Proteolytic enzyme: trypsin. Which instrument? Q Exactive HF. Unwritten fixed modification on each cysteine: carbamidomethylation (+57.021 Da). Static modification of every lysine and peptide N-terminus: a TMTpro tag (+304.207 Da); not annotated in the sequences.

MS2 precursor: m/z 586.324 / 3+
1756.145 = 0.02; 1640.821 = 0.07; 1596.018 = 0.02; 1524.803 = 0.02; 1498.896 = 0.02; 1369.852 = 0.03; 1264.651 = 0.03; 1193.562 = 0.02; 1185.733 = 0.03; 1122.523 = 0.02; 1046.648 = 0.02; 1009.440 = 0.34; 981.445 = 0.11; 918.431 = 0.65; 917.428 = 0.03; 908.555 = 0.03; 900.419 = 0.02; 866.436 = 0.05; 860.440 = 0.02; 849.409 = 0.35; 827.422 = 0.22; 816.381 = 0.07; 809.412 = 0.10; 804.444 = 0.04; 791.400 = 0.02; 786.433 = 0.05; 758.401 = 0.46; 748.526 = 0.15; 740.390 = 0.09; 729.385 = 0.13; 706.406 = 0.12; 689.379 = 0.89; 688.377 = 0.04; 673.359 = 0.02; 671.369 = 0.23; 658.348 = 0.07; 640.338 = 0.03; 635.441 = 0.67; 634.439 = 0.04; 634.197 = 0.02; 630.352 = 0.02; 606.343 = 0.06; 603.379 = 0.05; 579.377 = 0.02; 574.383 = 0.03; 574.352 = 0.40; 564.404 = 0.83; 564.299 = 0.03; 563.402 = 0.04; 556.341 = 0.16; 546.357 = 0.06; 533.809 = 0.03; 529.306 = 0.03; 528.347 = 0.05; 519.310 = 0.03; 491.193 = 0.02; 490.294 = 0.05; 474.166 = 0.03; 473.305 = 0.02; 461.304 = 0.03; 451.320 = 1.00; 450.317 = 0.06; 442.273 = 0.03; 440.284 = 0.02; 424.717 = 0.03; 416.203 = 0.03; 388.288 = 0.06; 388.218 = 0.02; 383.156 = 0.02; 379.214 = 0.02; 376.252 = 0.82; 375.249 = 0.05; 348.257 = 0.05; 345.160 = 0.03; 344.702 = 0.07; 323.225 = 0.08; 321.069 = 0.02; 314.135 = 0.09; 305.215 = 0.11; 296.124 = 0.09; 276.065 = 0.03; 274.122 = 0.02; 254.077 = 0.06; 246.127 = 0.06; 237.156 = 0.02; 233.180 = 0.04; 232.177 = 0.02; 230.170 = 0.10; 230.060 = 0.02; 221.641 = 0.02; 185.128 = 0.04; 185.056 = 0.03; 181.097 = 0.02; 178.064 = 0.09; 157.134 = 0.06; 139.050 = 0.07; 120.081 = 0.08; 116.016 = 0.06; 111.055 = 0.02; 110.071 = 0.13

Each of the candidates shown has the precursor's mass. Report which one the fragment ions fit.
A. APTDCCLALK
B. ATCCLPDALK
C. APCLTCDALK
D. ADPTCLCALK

It's A: APTDCCLALK.

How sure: 0.99
Peak assignments: int. LA-CO at 157.134; int. LA at 185.128; int. CL-CO at 246.127; int. CL at 274.122; int. DC at 276.065; int. PTD-H2O at 296.124; tag ion at 305.215; int. PTD at 314.135; int. CC at 321.069; int. CLA at 345.160; a1 at 348.257; b1 at 376.252; y1 at 451.320; b2 at 473.305; int. PTDC at 474.166; a3 at 546.357; b3-H2O at 556.341; y2 at 564.404; b3 at 574.352; int. PTDCC at 634.197; y3 at 635.441; b4-H2O at 671.369; b4 at 689.379; y4 at 748.526; b5 at 849.409; y5 at 908.555; a6 at 981.445; b6 at 1009.440; b7 at 1122.523; b8 at 1193.562